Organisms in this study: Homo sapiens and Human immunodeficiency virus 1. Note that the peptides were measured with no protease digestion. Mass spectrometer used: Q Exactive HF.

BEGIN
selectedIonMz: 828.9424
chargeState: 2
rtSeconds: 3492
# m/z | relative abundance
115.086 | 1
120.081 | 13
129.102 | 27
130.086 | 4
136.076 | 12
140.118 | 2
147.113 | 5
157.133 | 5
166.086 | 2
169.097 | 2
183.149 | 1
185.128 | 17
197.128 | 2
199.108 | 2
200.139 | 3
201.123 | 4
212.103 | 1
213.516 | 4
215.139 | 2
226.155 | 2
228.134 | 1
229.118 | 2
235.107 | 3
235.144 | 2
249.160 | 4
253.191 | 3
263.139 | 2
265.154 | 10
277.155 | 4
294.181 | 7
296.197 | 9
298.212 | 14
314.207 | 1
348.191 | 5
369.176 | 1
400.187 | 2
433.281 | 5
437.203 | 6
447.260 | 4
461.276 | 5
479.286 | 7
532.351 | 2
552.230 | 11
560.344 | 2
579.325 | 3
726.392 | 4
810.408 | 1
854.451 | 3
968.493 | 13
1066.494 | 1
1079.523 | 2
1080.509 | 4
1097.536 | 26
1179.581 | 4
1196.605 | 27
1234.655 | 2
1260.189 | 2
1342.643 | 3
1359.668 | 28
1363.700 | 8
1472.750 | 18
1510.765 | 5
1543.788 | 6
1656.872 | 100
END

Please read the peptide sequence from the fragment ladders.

With m/z 828.9424 and charge 2+, the precursor has a neutral mass of 1655.870 Da.

Here is the y series, read from the C-terminus and starting from water plus a proton (19.018):
y1 147.113: +128.095 = K
y2 294.181: +147.068 = F
y4 579.325: +285.144 = tentatively E + R, or V + W, order unknown
y5 726.392: +147.067 = F
y6 854.451: +128.059 = Q
y7 968.493: +114.042 = N
y8 1097.536: +129.043 = E
y9 1196.605: +99.069 = V
y10 1359.668: +163.063 = Y
y11 1472.750: +113.082 = L/I
y12 1543.788: +71.038 = A
Between the last y ion and the whole peptide (MH+): 113.09 = L/I

b ions read from the N-terminal end; the starting point is a proton (1.007):
b2 185.128: +184.121 = tentatively A + L/I, order unknown
b3 298.212: +113.084 = L/I
b4 461.276: +163.064 = Y
b5 560.344: +99.068 = V
b? 1234.655: +674.311 = a gap of unknown composition
b? 1363.700: +129.045 = E
b? 1510.765: +147.065 = F
Going from the last b ion to the whole peptide (MH+ minus water): 128.10 = K

Across the two ladders, b 1234.655 to the complement of y 579.325: 156.10 = R

Peptide: LALYVENQFREFK | calculated mass: 1655.867 Da. Note that the steps do not separate L from I.

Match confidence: 99%
Peak labels:
y1	147.113
y2	294.181
y4	579.325
y5	726.392
y6	854.451
y7	968.493
y8	1097.536
y9	1196.605
y10	1359.668
y11	1472.750
y12	1543.788
b2	185.128
b3	298.212
b4	461.276
b5	560.344
b10	1234.655
b11	1363.700
b12	1510.765
y1-H2O	129.102
y1-NH3	130.086
y2-NH3	277.155
y8-H2O	1079.523
y8-NH3	1080.509
y9-NH3	1179.581
y10-NH3	1342.643
a2	157.133
a4	433.281
a5	532.351
prec	1656.872
internal VE-CO	201.123
internal VE	229.118
internal YV-CO	235.144
internal YV	263.139
internal ALY	348.191
internal ALYV	447.260
imm(F)	120.081
imm(Y)	136.076